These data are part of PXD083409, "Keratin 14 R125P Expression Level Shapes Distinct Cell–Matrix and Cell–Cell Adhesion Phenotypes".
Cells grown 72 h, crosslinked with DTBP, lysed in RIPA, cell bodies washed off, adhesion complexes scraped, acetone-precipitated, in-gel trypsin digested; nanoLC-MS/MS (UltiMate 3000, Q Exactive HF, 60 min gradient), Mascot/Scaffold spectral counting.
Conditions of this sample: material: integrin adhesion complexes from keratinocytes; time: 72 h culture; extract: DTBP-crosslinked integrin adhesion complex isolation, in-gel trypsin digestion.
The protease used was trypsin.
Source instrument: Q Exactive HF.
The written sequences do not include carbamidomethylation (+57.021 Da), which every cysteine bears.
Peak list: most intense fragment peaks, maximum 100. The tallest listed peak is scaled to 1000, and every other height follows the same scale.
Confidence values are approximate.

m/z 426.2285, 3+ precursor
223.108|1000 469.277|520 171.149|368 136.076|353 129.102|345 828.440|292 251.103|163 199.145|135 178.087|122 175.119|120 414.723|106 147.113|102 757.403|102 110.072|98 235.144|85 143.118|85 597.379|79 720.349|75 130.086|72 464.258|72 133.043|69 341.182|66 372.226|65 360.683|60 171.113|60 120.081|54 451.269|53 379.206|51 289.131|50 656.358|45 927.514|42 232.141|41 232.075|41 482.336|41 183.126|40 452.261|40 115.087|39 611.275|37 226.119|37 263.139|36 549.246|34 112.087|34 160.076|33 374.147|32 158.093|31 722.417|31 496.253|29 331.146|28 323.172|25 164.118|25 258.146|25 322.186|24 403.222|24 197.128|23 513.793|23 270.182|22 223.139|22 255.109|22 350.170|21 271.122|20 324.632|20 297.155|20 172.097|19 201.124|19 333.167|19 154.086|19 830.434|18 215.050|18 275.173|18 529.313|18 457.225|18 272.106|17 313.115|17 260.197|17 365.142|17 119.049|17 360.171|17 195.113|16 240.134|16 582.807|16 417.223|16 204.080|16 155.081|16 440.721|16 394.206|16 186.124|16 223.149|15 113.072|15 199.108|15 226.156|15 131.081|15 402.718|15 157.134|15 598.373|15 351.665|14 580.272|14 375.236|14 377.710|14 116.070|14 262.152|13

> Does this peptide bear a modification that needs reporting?
Negative.

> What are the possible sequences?
SYVVACKPPQK - firm

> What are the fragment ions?
147.113 is y1, 275.173 is y2, 372.226 is y3, 469.277 is y4, 235.144 is y4(2+), 597.379 is y5, 757.403 is y6, 379.206 is y6(2+), 828.440 is y7, 414.723 is y7(2+), 927.514 is y8, 464.258 is y8(2+), 513.793 is y9(2+), 251.103 is b2, 350.170 is b3, 129.102 is y1-H2O, 130.086 is y1-NH3, 258.146 is y2-NH3, 451.269 is y4-H2O, 223.108 is a2, 143.118 is int VA-CO, 171.113 is int VA, 171.149 is int VV-CO, 195.113 is int PP, 199.145 is int VV, 204.080 is int AC-CO, 226.119 is int PQ, 226.156 is int KP, 232.075 is int AC, 263.139 is int YV, 270.182 is int VVA, 289.131 is int CK, 323.172 is int PPQ, 331.146 is int VAC, 360.171 is int ACK, 457.225 is int ACKP, 133.043 is Imm-C(cam), 136.076 is Imm-Y

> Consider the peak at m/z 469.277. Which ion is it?
The annotation at m/z 469.277 is y4, which stands for the last 4 residues (PPQK), charge 1+.